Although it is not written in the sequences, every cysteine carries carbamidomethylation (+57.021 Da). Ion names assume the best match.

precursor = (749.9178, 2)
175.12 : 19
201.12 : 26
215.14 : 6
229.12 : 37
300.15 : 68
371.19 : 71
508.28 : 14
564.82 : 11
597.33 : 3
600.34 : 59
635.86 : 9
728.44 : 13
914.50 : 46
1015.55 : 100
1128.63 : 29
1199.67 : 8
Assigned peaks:
y1 +R: 175.12
y5: 600.34
y6 +K: 728.44
y8 +GQ(deam): 914.50
y9 +T: 1015.55
y9^2: 508.28
y10 +I: 1128.63
y10^2: 564.82
y11 +A: 1199.67
y12^2 +A: 635.86
b2 +DL: 229.12
b3 +A: 300.15
b4 +A: 371.19
a2: 201.12
int IT: 215.14
Sequence: DLAAITGQ(deam)KPQVTR
Conf.: 98%
PTMs: deamidation on Q8 | Theoretical neutral mass: 1497.8151 Da | Precursor mass error: +4.0 ppm | Cleavages seen: 8 of 13 | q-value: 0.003 | Neutral mass: 1497.821 Da

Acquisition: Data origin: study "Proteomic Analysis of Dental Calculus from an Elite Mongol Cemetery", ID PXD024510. Recorded for this sample: organism: Homo sapiens; material: dental calculus (archaeological); extract: SP3 protein extraction, trypsin digest. Digestion protease: trypsin. Run on Q Exactive.